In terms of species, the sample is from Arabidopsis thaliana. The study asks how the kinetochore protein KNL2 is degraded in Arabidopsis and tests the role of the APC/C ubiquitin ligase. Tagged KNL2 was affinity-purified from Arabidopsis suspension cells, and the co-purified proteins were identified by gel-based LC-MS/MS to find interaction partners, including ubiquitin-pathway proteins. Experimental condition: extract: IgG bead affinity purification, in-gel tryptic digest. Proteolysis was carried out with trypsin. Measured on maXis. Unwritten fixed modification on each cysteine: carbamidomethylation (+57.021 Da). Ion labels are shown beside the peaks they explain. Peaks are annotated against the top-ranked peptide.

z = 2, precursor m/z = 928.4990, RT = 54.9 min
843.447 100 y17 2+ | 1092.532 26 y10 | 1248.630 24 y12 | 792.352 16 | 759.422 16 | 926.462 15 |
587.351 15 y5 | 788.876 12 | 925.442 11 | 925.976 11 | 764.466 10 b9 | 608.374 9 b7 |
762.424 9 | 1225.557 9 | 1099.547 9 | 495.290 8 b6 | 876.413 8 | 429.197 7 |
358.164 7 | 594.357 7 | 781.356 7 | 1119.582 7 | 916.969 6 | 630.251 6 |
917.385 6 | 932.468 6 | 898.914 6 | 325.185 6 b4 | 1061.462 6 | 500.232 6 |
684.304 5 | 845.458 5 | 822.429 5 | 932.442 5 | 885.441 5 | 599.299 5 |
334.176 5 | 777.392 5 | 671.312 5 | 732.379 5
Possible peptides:
#1 AVPGGLIGVGTTMDPTLTR - fairly high, 90%
Modified residues: none
Elemental formula: C80H138N22O26S
Calculated monoisotopic mass: 1854.9873 Da
Matched intensity: 45%
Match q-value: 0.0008
Measured neutral mass: 1854.983 Da